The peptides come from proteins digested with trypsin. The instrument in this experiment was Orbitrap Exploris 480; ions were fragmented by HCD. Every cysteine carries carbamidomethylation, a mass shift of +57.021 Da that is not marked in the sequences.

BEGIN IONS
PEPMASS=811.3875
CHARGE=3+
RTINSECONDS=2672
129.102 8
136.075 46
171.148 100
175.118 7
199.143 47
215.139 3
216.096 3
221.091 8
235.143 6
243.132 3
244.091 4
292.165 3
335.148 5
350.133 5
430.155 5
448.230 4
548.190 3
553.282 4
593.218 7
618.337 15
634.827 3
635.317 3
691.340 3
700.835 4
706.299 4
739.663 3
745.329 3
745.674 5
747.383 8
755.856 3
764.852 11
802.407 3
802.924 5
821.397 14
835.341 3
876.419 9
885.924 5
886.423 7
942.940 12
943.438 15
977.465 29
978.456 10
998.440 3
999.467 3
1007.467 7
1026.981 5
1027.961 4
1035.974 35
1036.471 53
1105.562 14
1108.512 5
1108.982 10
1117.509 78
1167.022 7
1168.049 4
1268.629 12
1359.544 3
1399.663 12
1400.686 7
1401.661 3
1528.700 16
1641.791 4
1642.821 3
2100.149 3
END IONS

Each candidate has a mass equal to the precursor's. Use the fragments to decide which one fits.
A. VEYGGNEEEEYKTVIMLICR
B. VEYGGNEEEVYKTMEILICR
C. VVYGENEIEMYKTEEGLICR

Option C: VVYGENEIEMYKTEEGLICR. Matched b and y ions per candidate: 4 for A, 4 for B and 22 for C.

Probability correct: 0.99
Peak identities: {"a2": 171.148, "y18++": 1117.509, "y17++ isotope": 1036.471, "b2": 199.143, "immonium Y": 136.075, "y17++": 1035.974, "y8": 977.465, "y12": 1528.700, "y15++ isotope": 943.438, "y5": 618.337, "y13++": 821.397, "y9": 1105.562, "y11": 1399.663, "y15++": 942.940, "y10": 1268.629, "y12++": 764.852, "y18-NH3++": 1108.982, "y7": 876.419, "int. YG": 221.091, "y6": 747.383, "b8-H2O": 886.423, "y19++": 1167.022, "y1": 175.118, "y16++": 1007.467, "int. YGE": 350.133, "int. GENE": 430.155, "y2": 335.148, "y14++": 885.924, "y17-H2O++": 1026.981, "y18-H2O++": 1108.512, "int. EN": 244.091, "y3": 448.230, "y9++": 553.282, "y13": 1641.791, "int. EI-CO": 215.139, "int. YK": 292.165, "y12-H2O++": 755.856, "int. EI": 243.132, "y11-H2O++": 691.340, "int. EN-CO": 216.096}